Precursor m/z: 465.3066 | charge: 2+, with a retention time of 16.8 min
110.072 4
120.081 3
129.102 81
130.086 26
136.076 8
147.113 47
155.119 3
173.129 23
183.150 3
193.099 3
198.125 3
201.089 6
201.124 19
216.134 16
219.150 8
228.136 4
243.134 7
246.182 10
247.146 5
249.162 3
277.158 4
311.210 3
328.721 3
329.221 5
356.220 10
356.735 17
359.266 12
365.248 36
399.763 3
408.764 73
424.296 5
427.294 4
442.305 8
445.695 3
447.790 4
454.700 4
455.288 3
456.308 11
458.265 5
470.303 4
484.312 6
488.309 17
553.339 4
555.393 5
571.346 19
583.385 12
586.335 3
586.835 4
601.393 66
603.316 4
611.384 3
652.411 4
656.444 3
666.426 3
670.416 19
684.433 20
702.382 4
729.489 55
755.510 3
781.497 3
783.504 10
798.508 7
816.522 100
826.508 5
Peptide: LSKLELVK (confident, 99%)
Mods: none | Precursor error: +3.1 ppm | Intensity explained: 84% | Protein's organism: Methanococcus maripaludis | Order not shown by the fragments: none
Ions assigned:
| m/z | ion |
|---|---|
| 129.102 | y(1)-H2O |
| 130.086 | y(1)-NH3 |
| 147.113 | y(1) |
| 173.129 | a(2) |
| 198.125 | int. SK-H2O |
| 201.124 | b(2) |
| 216.134 | int. SK |
| 243.134 | int. LE |
| 246.182 | y(2) |
| 311.210 | b(3)-H2O |
| 329.221 | b(3) |
| 356.220 | int. LEL |
| 356.735 | y(6)-NH3++ |
| 359.266 | y(3) |
| 365.248 | y(6)++ |
| 399.763 | y(7)-H2O++ |
| 408.764 | y(7)++ |
| 424.296 | b(4)-H2O |
| 442.305 | b(4) |
| 455.288 | int. LELV |
| 458.265 | int. SKLE |
| 470.303 | y(4)-H2O |
| 484.312 | int. KLEL |
| 488.309 | y(4) |
| 553.339 | b(5)-H2O |
| 571.346 | b(5) |
| 583.385 | y(5)-H2O |
| 601.393 | y(5) |
| 666.426 | b(6)-H2O |
| 684.433 | b(6) |
| 729.489 | y(6) |
| 783.504 | b(7) |
| 798.508 | y(7)-H2O |
| 816.522 | y(7) |

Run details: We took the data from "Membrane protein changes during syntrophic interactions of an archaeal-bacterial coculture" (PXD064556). The study covers Nitratidesulfovibrio vulgaris str. Hildenborough and Methanococcus maripaludis S2. The digesting enzyme was trypsin. Spectra were acquired by HCD fragmentation; the instrument was Orbitrap Exploris 480.